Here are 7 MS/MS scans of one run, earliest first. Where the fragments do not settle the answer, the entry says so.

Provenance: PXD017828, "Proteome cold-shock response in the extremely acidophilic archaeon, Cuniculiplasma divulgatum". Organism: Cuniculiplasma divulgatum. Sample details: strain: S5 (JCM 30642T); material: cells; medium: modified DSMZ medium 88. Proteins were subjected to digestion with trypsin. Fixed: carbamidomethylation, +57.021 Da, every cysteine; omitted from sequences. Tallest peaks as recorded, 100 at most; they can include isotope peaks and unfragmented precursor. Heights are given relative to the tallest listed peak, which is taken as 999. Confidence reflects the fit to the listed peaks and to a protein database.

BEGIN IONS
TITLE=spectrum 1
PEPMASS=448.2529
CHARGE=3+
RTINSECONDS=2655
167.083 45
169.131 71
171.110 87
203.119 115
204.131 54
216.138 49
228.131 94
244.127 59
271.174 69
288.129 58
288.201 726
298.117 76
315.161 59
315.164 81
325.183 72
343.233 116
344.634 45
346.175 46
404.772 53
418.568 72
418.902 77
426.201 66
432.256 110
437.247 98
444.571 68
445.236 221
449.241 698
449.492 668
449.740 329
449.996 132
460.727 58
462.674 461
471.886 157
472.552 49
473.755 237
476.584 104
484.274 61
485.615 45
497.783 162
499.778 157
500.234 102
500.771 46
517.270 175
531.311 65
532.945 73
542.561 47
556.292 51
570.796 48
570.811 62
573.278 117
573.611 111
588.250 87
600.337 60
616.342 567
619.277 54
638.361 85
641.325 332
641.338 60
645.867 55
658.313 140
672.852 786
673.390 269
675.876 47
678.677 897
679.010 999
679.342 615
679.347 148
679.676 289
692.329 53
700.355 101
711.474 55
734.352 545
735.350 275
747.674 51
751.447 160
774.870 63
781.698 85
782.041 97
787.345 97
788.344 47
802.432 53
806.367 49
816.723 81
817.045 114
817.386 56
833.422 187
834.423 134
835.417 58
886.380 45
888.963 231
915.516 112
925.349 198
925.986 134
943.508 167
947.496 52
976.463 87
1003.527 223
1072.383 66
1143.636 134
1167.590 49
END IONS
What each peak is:
* 343.233 = y3+
* 531.311 = y5+
* 673.390 = y7+
* 802.432 = y8+
* 915.516 = y9+
* 1143.636 = y11+
* 315.164 = b3+
* 271.174 = b5++
* 500.771 = b10++
First choice: AKDILEAASTPVK
Confidence: 90%
Bonds covered: 7 of 12; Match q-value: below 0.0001

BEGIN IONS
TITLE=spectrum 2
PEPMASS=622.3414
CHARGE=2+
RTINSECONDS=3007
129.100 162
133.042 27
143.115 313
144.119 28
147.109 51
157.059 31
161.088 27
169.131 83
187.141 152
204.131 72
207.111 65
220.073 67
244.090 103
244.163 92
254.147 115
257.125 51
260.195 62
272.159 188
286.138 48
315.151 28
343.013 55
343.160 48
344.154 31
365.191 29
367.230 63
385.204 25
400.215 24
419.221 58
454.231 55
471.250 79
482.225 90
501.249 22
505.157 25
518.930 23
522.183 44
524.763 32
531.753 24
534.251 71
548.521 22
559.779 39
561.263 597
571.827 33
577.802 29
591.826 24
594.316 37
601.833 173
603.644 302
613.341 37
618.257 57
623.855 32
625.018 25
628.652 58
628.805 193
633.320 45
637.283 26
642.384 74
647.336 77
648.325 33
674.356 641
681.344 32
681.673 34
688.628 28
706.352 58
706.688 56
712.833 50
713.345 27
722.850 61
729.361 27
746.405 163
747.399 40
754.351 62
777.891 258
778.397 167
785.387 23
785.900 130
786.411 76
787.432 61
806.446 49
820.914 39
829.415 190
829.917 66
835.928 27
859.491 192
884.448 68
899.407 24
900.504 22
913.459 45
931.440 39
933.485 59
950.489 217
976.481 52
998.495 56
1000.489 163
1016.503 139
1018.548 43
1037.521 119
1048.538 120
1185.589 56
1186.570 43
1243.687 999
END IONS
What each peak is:
* 419.221 = y4+
* 534.251 = y5+
* 647.336 = y6+
* 746.405 = y7+
* 859.491 = y8+
* 571.827 = y11++
* 286.138 = b3+
* 385.204 = b4+
* 365.191 = y7-NH3++
* 613.341 = prec-H2O++
* 1243.687 = prec+
First choice: TSPVLVLDGTNK
Confidence: 90%
Bonds covered: 7 of 11; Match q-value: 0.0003

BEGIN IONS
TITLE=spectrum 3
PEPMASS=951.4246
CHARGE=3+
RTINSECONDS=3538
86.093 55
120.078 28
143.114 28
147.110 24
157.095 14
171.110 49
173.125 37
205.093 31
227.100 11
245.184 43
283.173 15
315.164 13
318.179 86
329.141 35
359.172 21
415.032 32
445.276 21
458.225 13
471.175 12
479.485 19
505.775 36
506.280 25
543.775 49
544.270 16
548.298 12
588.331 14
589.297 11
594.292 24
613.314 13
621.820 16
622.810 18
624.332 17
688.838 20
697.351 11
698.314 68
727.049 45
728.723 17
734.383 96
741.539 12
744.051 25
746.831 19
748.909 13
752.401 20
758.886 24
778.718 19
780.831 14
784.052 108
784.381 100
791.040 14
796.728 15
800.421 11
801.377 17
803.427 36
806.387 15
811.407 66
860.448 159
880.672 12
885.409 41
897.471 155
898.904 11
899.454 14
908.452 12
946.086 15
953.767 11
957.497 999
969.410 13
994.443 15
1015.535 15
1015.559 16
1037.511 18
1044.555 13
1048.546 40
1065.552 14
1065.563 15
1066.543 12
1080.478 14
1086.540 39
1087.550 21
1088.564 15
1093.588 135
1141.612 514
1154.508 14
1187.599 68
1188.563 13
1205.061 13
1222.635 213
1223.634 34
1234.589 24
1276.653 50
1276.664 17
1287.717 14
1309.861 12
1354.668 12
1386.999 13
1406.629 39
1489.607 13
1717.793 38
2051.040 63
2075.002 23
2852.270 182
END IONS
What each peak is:
* 147.110 = y1+
* 1065.552 = y10+
* 1276.653 = y12+
* 1489.607 = b13+
* 1048.546 = y10-NH3+
* 2852.270 = prec+
* 120.078 = imm F
First choice: DWDSQTGTNYTGYSPNPSTFNTVTAK
Confidence: 60%

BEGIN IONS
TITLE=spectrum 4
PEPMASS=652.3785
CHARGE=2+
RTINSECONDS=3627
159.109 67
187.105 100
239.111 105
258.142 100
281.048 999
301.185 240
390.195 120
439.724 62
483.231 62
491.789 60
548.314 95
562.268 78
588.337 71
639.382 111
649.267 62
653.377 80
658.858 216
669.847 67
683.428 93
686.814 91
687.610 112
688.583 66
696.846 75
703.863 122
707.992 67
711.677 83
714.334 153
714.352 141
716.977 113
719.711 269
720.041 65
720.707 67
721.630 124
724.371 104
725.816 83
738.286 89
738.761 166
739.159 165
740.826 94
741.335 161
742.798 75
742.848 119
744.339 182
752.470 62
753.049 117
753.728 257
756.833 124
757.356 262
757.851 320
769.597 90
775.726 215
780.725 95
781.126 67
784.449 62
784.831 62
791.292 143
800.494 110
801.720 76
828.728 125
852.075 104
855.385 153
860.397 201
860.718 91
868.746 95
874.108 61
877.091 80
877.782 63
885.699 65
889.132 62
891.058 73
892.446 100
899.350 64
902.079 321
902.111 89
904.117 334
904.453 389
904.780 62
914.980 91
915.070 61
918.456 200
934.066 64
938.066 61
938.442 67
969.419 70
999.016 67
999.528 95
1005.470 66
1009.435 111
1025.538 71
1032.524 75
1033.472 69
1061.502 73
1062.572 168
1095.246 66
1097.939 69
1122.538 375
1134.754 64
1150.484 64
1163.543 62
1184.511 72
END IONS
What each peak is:
* 301.185 = y3+
* 588.337 = y6+
* 800.494 = y8+
* 187.105 = b2+
* 258.142 = b3+
* 159.109 = a2+
First choice: SVAFVLVSTVPGK
Confidence: 90%
Bonds covered: 5 of 12; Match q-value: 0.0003

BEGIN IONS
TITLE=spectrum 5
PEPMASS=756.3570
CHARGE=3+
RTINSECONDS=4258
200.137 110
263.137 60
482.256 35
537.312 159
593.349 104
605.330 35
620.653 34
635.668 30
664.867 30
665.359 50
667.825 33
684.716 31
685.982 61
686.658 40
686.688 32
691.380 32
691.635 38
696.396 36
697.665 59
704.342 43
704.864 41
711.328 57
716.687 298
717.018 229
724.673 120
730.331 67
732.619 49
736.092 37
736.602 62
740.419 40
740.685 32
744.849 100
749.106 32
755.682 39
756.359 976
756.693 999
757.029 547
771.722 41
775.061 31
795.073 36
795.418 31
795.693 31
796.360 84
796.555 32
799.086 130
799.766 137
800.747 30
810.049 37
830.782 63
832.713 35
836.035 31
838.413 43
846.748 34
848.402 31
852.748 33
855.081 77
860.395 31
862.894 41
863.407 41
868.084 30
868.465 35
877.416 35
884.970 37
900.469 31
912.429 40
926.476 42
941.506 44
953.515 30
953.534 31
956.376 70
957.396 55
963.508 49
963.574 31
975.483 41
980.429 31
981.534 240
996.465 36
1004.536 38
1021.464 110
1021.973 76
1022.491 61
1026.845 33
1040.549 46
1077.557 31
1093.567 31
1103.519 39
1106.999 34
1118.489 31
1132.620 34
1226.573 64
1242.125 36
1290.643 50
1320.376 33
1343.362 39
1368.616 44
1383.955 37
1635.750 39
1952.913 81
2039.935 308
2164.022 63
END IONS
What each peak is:
* 593.349 = y5+
* 740.419 = y6+
* 926.476 = y8+
* 862.894 = y14++
* 912.429 = y15++
* 1952.913 = y16+
* 2039.935 = y17+
* 200.137 = a2+
* 756.359 = prec+++
* 756.693 = prec+++ M+1
* 757.029 = prec+++ M+2
First choice: NLSEVCDYFVNDAFPAIHR
Confidence: 90%
Bonds covered: 7 of 18; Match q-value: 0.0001

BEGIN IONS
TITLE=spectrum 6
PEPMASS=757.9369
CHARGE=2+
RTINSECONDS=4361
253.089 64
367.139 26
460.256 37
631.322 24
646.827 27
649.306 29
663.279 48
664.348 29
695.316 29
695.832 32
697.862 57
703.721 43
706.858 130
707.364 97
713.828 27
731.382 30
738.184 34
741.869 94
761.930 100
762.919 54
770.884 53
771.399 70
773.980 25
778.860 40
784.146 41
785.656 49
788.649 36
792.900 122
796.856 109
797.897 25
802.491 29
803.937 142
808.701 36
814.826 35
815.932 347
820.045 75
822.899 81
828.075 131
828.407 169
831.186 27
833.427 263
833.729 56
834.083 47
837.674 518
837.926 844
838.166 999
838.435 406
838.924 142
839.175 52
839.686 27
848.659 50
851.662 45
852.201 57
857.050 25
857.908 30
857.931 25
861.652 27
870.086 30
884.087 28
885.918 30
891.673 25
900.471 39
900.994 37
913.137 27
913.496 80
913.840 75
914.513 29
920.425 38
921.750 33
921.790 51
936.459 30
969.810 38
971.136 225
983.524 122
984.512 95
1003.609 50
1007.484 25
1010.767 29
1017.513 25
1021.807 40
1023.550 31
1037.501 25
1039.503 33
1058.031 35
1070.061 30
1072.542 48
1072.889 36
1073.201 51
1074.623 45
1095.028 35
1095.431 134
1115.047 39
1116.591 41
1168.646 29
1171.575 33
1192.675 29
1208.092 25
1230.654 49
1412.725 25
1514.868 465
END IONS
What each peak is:
* 1003.609 = y9+
* 1074.623 = y10+
* 1514.868 = prec+
First choice: VNNLAFALQNLGIK
Confidence: 60%

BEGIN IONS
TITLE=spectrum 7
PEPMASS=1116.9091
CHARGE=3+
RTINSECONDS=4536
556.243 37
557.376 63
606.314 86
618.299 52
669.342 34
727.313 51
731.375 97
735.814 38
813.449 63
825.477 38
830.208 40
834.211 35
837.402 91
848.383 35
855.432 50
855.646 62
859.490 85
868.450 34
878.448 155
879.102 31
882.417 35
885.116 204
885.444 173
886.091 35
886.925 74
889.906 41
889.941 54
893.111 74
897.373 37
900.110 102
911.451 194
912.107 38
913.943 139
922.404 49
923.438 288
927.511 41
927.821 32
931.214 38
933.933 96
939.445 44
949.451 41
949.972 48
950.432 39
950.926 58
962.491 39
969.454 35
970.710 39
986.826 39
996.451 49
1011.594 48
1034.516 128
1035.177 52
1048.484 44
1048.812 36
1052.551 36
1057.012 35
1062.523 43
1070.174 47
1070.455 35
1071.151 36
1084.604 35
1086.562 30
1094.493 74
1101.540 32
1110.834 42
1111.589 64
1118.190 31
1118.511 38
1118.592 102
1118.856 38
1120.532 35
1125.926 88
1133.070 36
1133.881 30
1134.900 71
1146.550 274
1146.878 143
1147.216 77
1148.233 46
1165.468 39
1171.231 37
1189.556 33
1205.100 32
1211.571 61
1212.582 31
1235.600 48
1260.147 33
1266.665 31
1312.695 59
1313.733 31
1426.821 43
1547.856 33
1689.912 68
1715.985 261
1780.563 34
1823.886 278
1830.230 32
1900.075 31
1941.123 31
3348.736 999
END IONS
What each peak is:
* 813.449 = y8+
* 1084.604 = y11+
* 962.491 = y18++
* 1205.100 = y23++
* 825.477 = b7+
* 1312.695 = b12+
* 1689.912 = b15+
* 3348.736 = prec+
First choice: LIQLIDEDTSAIITYNPSNYGTIDPGVANIK
Confidence: 60%